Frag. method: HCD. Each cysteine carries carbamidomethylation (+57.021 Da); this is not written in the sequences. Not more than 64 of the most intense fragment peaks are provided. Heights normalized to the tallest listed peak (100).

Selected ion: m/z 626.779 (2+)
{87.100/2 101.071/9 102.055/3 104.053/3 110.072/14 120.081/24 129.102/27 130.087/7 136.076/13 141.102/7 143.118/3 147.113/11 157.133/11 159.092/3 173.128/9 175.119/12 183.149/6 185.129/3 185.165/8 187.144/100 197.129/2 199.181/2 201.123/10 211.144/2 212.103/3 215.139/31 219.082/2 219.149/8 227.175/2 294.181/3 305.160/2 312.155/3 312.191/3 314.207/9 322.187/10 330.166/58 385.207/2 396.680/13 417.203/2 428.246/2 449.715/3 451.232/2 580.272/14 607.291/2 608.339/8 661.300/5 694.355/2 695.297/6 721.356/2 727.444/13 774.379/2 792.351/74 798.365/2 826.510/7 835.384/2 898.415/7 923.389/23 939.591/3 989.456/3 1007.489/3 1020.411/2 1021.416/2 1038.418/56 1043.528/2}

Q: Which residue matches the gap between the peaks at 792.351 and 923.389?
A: Measured gap 131.038 versus residue mass 131.040: a match to methionine (M).

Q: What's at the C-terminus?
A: Residue: arginine (R).

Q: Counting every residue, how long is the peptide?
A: Peptide length = 10 residues.

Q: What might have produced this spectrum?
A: TLDMPDEEFR
Estimated probability: 0.99

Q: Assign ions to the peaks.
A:
175.12  y_1+
322.19  y_2+
451.23  y_3+
580.27  y_4+
695.30  y_5+
792.35  y_6+
396.68  y_6++
923.39  y_7+
1038.42  y_8+
215.14  b_2+
330.17  b_3+
305.16  y_2-NH3+
1020.41  y_8-H2O+
197.13  b_2-H2O+
312.16  b_3-H2O+
187.14  a_2+
102.06  imm E
104.05  imm M
120.08  imm F
1021.42  y_8-H2O+ iso1

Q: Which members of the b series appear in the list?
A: b2 and b3.

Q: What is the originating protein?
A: UPF0488 protein C8orf33 (C8orf33, Q9H7E9), residues 216 to 225.

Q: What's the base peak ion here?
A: The ion a_2+ accounts for m/z 187.144: the first 2 residues (TL), charge 1+, minus CO.

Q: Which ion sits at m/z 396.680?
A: What appears at m/z 396.680 is y_6++, namely the last 6 residues (PDEEFR), charge 2+.